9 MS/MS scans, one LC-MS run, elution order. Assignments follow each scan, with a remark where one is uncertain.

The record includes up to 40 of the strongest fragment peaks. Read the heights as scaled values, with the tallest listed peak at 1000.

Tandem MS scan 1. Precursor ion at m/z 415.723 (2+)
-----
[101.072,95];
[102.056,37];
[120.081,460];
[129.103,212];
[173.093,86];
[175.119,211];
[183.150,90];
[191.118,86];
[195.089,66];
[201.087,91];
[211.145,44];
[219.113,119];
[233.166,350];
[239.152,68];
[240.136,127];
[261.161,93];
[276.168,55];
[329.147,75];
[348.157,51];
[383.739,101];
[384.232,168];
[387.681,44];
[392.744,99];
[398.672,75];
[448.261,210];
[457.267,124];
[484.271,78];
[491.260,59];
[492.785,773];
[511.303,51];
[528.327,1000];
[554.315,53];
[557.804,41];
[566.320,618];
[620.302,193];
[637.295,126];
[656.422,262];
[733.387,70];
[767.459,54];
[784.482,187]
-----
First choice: PIEGTASR [85%] / other [15%]
Calculated mass: 829.4294 Da
Backbone bonds with an ion: 4 of 7
From protein: Aldehyde:ferredoxin oxidoreductase, tungsten-containing, putative (DVU_0687, Q72E91)
Location: 9-16
Order taken from the database: G4-S7
Annotated peaks: imm(E) = 102.06 | y1 = 175.12 | a2 = 183.15 | b2 = 211.15 | y5 = 491.26 | y6 = 620.30 | y7 = 733.39

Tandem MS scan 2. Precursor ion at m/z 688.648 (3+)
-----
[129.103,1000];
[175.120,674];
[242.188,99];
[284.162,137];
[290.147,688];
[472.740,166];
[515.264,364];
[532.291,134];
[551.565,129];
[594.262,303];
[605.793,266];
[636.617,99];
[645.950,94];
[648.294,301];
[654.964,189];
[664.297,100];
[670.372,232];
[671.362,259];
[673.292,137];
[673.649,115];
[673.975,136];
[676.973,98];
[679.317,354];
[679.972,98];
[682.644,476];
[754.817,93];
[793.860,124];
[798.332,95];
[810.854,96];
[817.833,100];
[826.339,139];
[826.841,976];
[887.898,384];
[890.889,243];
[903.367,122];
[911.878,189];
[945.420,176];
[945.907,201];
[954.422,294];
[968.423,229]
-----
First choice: no confident match

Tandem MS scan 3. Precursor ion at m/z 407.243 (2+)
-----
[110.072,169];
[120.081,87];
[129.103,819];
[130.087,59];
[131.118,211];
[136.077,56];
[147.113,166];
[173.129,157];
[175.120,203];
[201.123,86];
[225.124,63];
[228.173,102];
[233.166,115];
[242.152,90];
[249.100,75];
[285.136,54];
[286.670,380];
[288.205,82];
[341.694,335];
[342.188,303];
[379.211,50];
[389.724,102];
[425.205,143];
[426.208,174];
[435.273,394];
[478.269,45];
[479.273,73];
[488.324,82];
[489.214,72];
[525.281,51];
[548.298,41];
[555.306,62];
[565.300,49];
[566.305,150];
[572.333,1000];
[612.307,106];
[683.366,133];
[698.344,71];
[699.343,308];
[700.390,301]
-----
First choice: unassigned

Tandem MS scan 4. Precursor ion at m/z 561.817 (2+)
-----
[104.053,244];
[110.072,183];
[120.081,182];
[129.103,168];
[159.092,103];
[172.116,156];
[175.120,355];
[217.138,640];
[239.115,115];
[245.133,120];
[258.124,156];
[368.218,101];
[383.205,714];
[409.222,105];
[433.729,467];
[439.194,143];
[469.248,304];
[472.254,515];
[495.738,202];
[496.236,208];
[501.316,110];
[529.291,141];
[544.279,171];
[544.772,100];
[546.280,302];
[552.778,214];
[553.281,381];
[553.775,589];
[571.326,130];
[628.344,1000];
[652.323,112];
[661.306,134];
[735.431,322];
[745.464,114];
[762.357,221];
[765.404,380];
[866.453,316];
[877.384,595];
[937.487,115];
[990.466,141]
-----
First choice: KLANESFVSK [60%] / other [40%]
Annotated peaks: imm(F) = 120.08 | y1-H2O = 129.10
Probable second peptide in the scan: MLDTDHYAR [z=2] - y1 = 175.12 | b2 = 245.13 | y3 = 409.22 | y4 = 546.28 | y5 = 661.31 | y6 = 762.36 | y7 = 877.38 | y8 = 990.47

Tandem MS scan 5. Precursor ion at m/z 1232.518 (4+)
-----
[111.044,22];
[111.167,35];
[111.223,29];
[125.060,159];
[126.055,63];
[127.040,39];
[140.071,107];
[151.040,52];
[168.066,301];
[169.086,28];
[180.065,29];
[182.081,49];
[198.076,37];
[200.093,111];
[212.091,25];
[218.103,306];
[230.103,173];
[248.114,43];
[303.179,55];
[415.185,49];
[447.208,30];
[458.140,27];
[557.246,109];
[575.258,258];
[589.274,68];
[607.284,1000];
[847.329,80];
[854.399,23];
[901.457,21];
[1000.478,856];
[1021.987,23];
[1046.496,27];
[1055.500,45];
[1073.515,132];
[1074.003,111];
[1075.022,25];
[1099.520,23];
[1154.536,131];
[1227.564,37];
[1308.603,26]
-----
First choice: not identified

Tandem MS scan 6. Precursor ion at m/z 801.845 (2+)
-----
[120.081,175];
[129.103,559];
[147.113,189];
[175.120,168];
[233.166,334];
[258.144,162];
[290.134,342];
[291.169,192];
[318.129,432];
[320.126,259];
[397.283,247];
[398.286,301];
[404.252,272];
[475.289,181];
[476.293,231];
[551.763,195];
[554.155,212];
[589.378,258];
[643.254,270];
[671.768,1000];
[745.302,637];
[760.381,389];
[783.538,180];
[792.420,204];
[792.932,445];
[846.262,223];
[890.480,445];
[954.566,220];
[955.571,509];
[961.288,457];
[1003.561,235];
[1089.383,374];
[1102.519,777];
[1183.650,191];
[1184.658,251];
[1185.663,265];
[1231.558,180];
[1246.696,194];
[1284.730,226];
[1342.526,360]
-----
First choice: no confident match

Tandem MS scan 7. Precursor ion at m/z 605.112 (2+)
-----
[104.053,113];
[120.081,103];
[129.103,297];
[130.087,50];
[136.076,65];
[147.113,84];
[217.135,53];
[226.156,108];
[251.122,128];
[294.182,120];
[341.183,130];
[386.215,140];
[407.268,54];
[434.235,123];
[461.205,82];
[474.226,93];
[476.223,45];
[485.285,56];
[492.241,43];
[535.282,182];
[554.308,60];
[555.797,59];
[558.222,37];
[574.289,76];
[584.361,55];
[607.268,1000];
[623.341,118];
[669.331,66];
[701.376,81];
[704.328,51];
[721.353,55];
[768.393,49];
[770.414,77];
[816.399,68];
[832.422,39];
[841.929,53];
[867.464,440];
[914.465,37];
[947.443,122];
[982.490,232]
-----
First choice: not identified
Part of the spectrum fits: MFGRDPKDPFSEIFK [z=3] - y1 = 147.11 | y2 = 294.18 | y3 = 407.27 | b4 = 492.24 | b5 = 607.27 | y5 = 623.34 | y7 = 867.46 | b8 = 947.44 | y8 = 982.49

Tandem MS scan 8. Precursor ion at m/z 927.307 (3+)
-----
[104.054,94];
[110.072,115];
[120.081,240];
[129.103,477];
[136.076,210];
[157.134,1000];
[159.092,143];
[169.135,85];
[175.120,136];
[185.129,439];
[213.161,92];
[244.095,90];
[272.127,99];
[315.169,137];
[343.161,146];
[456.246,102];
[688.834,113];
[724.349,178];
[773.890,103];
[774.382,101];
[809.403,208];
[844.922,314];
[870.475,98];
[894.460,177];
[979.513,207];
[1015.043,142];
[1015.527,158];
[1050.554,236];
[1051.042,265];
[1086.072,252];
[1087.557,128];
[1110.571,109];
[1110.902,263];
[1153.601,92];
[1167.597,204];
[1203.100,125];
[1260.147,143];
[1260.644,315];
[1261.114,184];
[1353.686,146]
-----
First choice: unassigned

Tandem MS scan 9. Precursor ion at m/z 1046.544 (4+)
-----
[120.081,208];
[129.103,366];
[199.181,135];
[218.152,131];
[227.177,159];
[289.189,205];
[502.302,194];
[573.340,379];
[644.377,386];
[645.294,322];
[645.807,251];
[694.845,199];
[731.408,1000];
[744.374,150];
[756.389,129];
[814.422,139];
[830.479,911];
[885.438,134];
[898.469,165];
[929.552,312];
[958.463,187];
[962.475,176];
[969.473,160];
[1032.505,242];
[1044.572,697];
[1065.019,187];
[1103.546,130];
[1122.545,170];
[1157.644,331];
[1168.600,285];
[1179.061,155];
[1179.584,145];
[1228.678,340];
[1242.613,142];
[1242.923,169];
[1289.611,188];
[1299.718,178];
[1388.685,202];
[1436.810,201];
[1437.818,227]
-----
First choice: no peptide assigned

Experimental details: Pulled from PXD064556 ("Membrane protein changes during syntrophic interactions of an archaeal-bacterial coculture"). The study's record names Nitratidesulfovibrio vulgaris str. Hildenborough and Methanococcus maripaludis S2. The sample: material: whole cells; medium: CCMA medium, anaerobic, 37 °C; time: stationary phase. Proteins were digested with trypsin. Instrument = Orbitrap Exploris 480; fragmentation = HCD.